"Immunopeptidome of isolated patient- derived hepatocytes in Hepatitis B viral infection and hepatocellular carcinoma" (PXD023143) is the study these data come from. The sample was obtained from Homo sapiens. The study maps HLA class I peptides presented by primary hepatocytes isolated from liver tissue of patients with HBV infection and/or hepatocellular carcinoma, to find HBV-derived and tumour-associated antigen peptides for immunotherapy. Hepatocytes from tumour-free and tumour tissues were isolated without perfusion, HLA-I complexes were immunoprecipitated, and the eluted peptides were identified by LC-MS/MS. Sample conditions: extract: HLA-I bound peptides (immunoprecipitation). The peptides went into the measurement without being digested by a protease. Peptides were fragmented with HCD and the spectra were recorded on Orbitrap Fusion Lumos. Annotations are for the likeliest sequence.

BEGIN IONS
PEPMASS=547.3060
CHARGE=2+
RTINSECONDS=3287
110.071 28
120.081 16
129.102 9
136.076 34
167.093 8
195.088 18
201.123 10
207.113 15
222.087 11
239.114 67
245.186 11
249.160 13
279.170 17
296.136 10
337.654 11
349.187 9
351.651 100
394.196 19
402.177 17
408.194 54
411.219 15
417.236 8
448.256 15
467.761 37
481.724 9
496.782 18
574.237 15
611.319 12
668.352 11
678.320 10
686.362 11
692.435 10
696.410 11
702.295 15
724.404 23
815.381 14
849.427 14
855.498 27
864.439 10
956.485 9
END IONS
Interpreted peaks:
m/z 245.19: y2
m/z 692.44: y6
m/z 855.50: y7
m/z 496.78: y8^2+
m/z 239.11: b2
m/z 402.18: b3
m/z 686.36: b6
m/z 849.43: b7
m/z 668.35: b6-H2O
m/z 349.19: internal YGK
m/z 448.26: internal YGKV
m/z 110.07: imm(H)
m/z 136.08: imm(Y)
Candidate sequences:
1. THYGKVYLL: 0.99
Modifications: none | Molecular formula: C53H80N12O13 | Monoisotopic mass: 1092.5968 Da | Precursor mass error: +0.6 ppm | Backbone bonds with an ion: 5 of 8 | Protein: Vacuolar protein sorting-associated protein 41 homolog (VPS41, P49754)